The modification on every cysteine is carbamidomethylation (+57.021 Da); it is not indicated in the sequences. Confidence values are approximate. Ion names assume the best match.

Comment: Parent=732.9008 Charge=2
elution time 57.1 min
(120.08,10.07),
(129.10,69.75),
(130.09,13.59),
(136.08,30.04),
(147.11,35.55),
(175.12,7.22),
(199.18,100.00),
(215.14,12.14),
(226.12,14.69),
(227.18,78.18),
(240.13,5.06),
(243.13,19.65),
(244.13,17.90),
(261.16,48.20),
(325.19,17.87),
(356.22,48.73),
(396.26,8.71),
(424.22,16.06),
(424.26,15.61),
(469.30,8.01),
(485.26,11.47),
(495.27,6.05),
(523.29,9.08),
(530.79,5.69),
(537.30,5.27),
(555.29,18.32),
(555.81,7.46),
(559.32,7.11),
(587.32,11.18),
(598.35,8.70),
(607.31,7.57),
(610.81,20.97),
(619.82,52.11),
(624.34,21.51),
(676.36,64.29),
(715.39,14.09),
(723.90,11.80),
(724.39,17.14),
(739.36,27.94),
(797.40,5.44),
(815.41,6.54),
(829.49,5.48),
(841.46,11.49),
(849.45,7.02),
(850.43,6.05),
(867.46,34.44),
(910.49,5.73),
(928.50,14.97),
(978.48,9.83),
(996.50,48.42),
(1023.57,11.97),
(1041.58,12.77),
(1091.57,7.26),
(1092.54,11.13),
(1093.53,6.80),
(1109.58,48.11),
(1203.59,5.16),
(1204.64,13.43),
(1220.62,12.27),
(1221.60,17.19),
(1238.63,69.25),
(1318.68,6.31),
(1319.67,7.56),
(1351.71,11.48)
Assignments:
147.11,y1
261.16,y2
424.22,y3
537.30,y4
624.34,y5
739.36,y6
867.46,y7
996.50,y8
1109.58,y9
555.29,y9++
1238.63,y10
619.82,y10++
1351.71,y11
676.36,y11++
227.18,b2
356.22,b3
469.30,b4
598.35,b5
841.46,b7
928.50,b8
1041.58,b9
1204.64,b10
1318.68,b11
129.10,y1-H2O
130.09,y1-NH3
244.13,y2-NH3
607.31,y5-NH3
849.45,y7-H2O
850.43,y7-NH3
978.48,y8-H2O
1091.57,y9-H2O
1220.62,y10-H2O
1221.60,y10-NH3
610.81,y10-H2O++
910.49,b8-H2O
1023.57,b9-H2O
199.18,a2
723.90,p-H2O++
215.14,int LE-CO
243.13,int LE
485.26,int LELE
136.08,immonium Y
724.39,p-H2O++ iso1
Top hit: ILELEKDSIYNK
Certainty: 99%
Modified residues: none | Precursor error: -0.1 ppm | Share of listed intensity explained: 86% | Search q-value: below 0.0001

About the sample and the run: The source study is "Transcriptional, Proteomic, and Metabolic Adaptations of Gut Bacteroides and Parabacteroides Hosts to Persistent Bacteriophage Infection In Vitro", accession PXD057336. Digestion protease: trypsin. Spectra were recorded on Orbitrap Exploris 480 using HCD fragmentation.